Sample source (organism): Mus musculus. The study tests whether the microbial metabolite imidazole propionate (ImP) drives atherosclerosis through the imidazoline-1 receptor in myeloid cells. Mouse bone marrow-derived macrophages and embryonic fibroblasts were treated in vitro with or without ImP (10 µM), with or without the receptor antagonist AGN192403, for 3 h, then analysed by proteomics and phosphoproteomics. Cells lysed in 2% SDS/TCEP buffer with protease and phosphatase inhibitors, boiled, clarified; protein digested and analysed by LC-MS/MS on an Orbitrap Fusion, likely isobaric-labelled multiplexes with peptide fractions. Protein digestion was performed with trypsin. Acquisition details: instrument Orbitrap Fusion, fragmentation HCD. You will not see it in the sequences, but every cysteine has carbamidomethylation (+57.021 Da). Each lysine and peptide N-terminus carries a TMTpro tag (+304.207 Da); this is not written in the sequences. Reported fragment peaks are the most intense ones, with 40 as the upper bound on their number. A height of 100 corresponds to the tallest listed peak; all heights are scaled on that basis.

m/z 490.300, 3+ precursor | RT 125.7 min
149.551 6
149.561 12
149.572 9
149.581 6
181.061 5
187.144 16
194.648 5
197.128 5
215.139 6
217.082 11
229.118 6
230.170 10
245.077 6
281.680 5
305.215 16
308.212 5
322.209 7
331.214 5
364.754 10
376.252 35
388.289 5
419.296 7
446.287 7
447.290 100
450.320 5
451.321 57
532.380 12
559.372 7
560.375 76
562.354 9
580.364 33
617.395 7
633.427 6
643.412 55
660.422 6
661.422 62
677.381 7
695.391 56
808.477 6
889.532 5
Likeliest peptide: AALTIDEK, probability 0.99
Modifications: only the fixed ones
Theoretical neutral mass: 1467.8794 Da
Matched intensity: 84%
Bond coverage: 7 of 7
Protein: Alpha-1-antiproteinase (SERPINA1, P34955)
Residues: 358-365
Stretches of unproven order: none
Fragment assignments: 187.144 [internal LT-28], 197.128 [internal LT-18], 215.139 [internal LT], 217.082 [internal DE-28], 229.118 [internal ID], 245.077 [internal DE], 281.680 [y2-18^2], 305.215 [whole tag], 376.252 [b1], 419.296 [a2], 447.290 [b2], 451.321 [y1], 532.380 [a3], 560.375 [b3], 562.354 [y2-18], 580.364 [y2], 633.427 [a4], 643.412 [b4-18], 661.422 [b4], 677.381 [y3-18], 695.391 [y3], 808.477 [y4], 889.532 [b6]